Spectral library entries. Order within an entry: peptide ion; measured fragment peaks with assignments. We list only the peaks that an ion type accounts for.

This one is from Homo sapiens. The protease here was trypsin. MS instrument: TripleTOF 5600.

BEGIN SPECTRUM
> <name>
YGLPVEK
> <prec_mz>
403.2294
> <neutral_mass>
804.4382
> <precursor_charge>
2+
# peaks
x=86.094 rel=69.7 ann=imm(L/I) | x=129.102 rel=49.5 ann=y1-H2O | x=130.087 rel=40.3 ann=y1-NH3 | x=136.075 rel=73.0 ann=imm(Y) | x=147.115 rel=21.6 ann=y1 | x=221.093 rel=43.0 ann=b2 | x=258.144 rel=29.3 ann=y2-H2O | x=276.155 rel=34.3 ann=y2 | x=334.176 rel=17.2 ann=b3 | x=472.286 rel=100.0 ann=y4 |
x=585.364 rel=36.5 ann=y5 | x=642.390 rel=86.3 ann=y6
END SPECTRUM
Reliability: fairly high

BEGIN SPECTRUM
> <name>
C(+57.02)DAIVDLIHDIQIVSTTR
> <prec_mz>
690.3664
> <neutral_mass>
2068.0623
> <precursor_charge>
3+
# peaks
x=86.099 rel=20.7 ann=imm(L/I) | x=110.074 rel=12.9 ann=imm(H) | x=319.109 rel=12.5 ann=a3 | x=347.106 rel=100.0 ann=b3 | x=442.179 rel=14.7 ann=b4-H2O | x=464.255 rel=39.9 ann=y4 | x=494.239 rel=12.8 ann=internal-HDIQ | x=585.327 rel=58.2 ann=y10 2+ | x=676.396 rel=27.9 ann=y6 | x=755.926 rel=53.5 ann=y13 2+ |
x=804.453 rel=72.9 ann=y7 | x=805.439 rel=29.1 ann=y14 2+ | x=861.998 rel=50.5 ann=y15 2+ | x=897.510 rel=21.2 ann=y16 2+ | x=917.556 rel=52.2 ann=y8 | x=1032.572 rel=41.6 ann=y9 | x=1169.630 rel=68.8 ann=y10 | x=1395.786 rel=11.3 ann=y12
END SPECTRUM
Reliability: high